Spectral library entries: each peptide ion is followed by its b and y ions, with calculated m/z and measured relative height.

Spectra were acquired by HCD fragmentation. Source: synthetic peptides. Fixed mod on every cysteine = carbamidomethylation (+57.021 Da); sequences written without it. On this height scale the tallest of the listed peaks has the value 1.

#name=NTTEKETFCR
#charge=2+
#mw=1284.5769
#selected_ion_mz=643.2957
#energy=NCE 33
m/z          intensidade  atribuição
--------------------------------------
175.12       0.28         y1
216.10       0.56         b2
317.15       0.07         b3
335.15       0.11         y2
420.71       0.22         y6^2
446.19       0.06         b4
476.22       0.08         b8^2
482.22       0.17         y3
485.23       0.09         y7^2
535.75       0.52         y8^2
583.27       0.58         y4
586.27       0.48         y9^2
703.33       0.08         b6
712.31       1.00         y5
804.37       0.03         b7
840.40       0.83         y6
951.44       0.06         b8
969.45       0.56         y7
1070.49      0.58         y8
//

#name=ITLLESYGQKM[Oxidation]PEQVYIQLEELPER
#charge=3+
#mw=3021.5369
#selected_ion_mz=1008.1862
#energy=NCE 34
m/z          intensidade  atribuição
--------------------------------------
175.12       0.59         y1
215.14       0.61         b2
304.16       0.07         y2
328.22       0.38         b3
401.21       0.97         y3
441.31       0.12         b4
514.30       0.63         y4
570.35       0.08         b5
643.34       0.55         y5
657.38       0.10         b6
772.38       0.71         y6
817.91       0.09         b14^2
877.47       0.08         b8
885.47       0.92         y7
1005.52      0.09         b17^2
1009.52      0.20         y16^2
1013.53      0.85         y8
1126.61      0.73         y9
1280.66      0.17         b11
1289.67      1.00         y10
1388.74      0.30         y11
1506.75      0.08         b13
1516.80      0.15         y12
1742.90      0.29         y14
//

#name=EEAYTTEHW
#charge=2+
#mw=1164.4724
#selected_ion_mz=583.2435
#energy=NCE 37
m/z          intensidade  atribuição
--------------------------------------
205.10       0.21         y1
259.09       0.32         b2
330.13       0.07         b3
342.16       1.00         y2
471.20       0.16         y3
493.19       0.01         b4
572.25       0.22         y4
673.29       0.44         y5
836.36       0.14         y6
907.39       0.12         y7
//

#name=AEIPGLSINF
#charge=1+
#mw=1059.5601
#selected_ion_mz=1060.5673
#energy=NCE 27
m/z          intensidade  atribuição
--------------------------------------
201.09       0.02         b2
280.13       0.04         y2
314.17       0.03         b3
393.21       0.01         y3
411.22       0.01         b4
468.25       0.06         b5
480.25       0.02         y4
581.33       0.12         b6
593.33       0.01         y5
650.35       0.07         y6
668.36       0.10         b7
747.40       1.00         y7
781.45       0.05         b8
860.49       0.09         y8
895.49       0.02         b9
//

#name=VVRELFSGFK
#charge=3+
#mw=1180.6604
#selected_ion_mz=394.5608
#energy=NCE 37
m/z          intensidade  atribuição
--------------------------------------
147.11       1.00         y1
178.13       0.01         b3^2
199.14       0.08         b2
219.62       0.01         y4^2
242.65       0.05         b4^2
294.18       0.47         y2
351.20       0.35         y3
355.25       0.40         b3
438.23       0.69         y4
484.29       0.73         b4
492.27       0.06         y8^2
541.80       0.09         y9^2
585.30       0.13         y5
597.37       0.35         b5
698.39       0.02         y6
744.44       0.03         b6
827.43       0.01         y7
888.49       0.01         b8
//

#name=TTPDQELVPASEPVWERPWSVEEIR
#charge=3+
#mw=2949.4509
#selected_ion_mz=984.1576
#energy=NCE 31
m/z          intensidade  atribuição
--------------------------------------
175.12       0.02         y1
203.10       0.03         b2
288.20       0.09         y2
415.18       0.01         b4
417.25       0.02         y3
543.24       0.01         b5
546.29       0.01         y4
586.31       0.01         y9^2
645.36       0.01         y5
650.84       0.01         y10^2
672.28       0.01         b6
743.88       0.01         y11^2
785.37       0.01         b7
841.94       0.08         y13^2
884.44       0.01         b8
906.46       0.01         y14^2
949.97       0.02         y15^2
985.49       0.02         y16^2
1015.52      0.02         y8
1017.00      0.01         b18^2
1034.02      1.00         y17^2
1052.53      0.01         b10
1083.55      0.17         y18^2
1140.09      0.11         y19^2
1171.62      0.01         y9
1204.62      0.06         y20^2
1268.65      0.02         y21^2
1326.16      0.02         y22^2
1374.69      0.03         y23^2
1650.80      0.01         b15
1779.84      0.01         b16
//

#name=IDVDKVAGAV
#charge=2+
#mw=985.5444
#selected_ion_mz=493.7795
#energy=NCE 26
m/z          intensidade  atribuição
--------------------------------------
118.09       0.33         y1
189.12       0.12         y2
229.12       0.73         b2
246.14       0.03         y3
317.18       0.03         y4
328.19       0.05         b3
379.72       0.05         y8^2
435.24       0.06         b9^2
443.21       0.06         b4
544.35       0.07         y6
571.31       0.02         b5
659.37       0.49         y7
670.38       0.08         b6
741.41       0.12         b7
758.44       1.00         y8
798.44       0.13         b8
869.47       0.35         b9
873.47       0.88         y9
//

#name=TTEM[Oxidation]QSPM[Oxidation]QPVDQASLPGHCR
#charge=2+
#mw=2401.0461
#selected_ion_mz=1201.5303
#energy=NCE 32
m/z          intensidade  atribuição
--------------------------------------
175.12       0.07         y1
332.15       0.03         b3
335.15       0.12         y2
472.21       0.05         y3
479.18       0.04         b4
529.23       0.04         y4
607.24       0.05         b5
626.28       1.00         y5
694.27       0.11         b6
739.37       0.10         y6
826.40       0.15         y7
854.90       0.11         y15^2
897.44       0.12         y8
898.41       0.07         y16^2
1025.49      0.24         y9
1066.42      0.04         b9
1140.52      0.14         y10
1262.54      0.03         b11
1336.64      0.45         y12
1464.70      0.05         y13
1708.79      0.06         y15
//

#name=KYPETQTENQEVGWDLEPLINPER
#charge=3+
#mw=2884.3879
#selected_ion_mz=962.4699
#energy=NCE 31
m/z          intensidade  atribuição
--------------------------------------
175.12       0.06         y1
292.17       0.08         b2
401.21       0.16         y3
419.74       0.12         y7^2
515.26       0.25         y4
518.26       0.04         b4
546.25       0.02         b9^2
610.28       0.05         b10^2
619.31       0.02         b5
628.34       0.10         y5
674.80       0.08         b11^2
724.34       0.02         b12^2
741.43       0.04         y6
747.37       0.03         b6
752.85       0.02         b13^2
838.48       1.00         y7
845.89       0.02         b14^2
848.41       0.04         b7
903.40       0.02         b15^2
959.94       0.02         b16^2
967.52       0.26         y8
977.46       0.05         b8
1080.60      0.15         y9
1091.50      0.05         b9
1195.63      0.20         y10
1219.56      0.03         b10
1348.60      0.09         b11
1381.71      0.06         y11
1438.73      0.16         y12
1447.67      0.07         b12
1504.69      0.05         b13
1537.80      0.03         y13
//

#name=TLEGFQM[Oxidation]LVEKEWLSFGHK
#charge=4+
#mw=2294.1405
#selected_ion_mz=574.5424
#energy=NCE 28
m/z          intensidade  atribuição
--------------------------------------
147.11       0.07         y1
215.14       1.00         b2
284.17       0.04         y2
288.15       0.07         y5^2
341.19       0.11         y3
344.18       0.09         b3
344.69       0.07         y6^2
401.20       0.06         b4
437.73       0.08         y7^2
488.26       0.18         y4
491.60       0.01         y12^3
502.25       0.01         y8^2
540.61       0.04         y13^3
548.27       0.06         b5
566.30       0.22         y9^2
575.29       1.00         y5
583.30       0.09         y14^3
630.82       0.38         y10^2
632.32       0.16         y15^3
651.33       0.37         y16^3
676.33       0.12         b6
680.36       0.62         y11^2
694.34       0.59         y17^3
711.35       0.07         b12^2
732.04       0.07         y18^3
736.90       0.56         y12^2
804.39       0.05         b13^2
810.42       0.45         y13^2
823.37       0.09         b7
874.45       0.35         y14^2
874.46       0.35         y7
936.45       0.03         b8
947.98       0.04         y15^2
976.49       0.13         y16^2
977.98       0.04         b16^2
1003.50      0.11         y8
1131.59      0.01         y9
1164.56      0.01         b10
1421.70      0.02         b12
//

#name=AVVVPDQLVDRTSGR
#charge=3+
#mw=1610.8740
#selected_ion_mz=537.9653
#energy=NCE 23
m/z          intensidade  atribuição
--------------------------------------
171.11       0.16         b2
175.12       0.01         y1
270.18       0.23         b3
288.66       0.01         y5^2
369.25       0.07         b4
395.71       0.01         y7^2
420.22       0.01         y4
516.28       0.03         y9^2
573.80       0.01         y10^2
576.32       0.01         y5
622.32       1.00         y11^2
671.86       0.31         y12^2
721.39       0.61         y13^2
770.93       0.01         y14^2
//

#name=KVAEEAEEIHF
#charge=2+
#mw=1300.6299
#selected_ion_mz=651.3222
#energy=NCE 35
m/z          intensidade  atribuição
--------------------------------------
166.09       0.08         y1
228.17       0.09         b2
299.21       0.05         b3
303.15       1.00         y2
373.18       0.01         y6^2
416.23       0.14         y3
428.25       0.02         b4
545.27       0.06         y4
557.29       0.04         b5
568.78       0.03         b10^2
628.33       0.03         b6
674.31       0.05         y5
745.35       0.08         y6
757.37       0.05         b7
874.39       0.06         y7
886.42       0.15         b8
999.50       0.11         b9
1003.44      0.05         y8
1074.47      0.17         y9
1173.54      0.06         y10
//

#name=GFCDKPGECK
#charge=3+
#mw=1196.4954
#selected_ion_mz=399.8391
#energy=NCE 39
m/z          intensidade  atribuição
--------------------------------------
147.11       0.20         y1
205.10       0.10         b2
295.63       0.08         y5^2
307.14       0.70         y2
359.68       0.05         y6^2
365.13       0.01         b3
436.19       0.07         y3
493.21       0.30         y4
497.21       0.11         y8^2
590.26       1.00         y5
718.36       0.09         y6
833.38       0.04         y7
//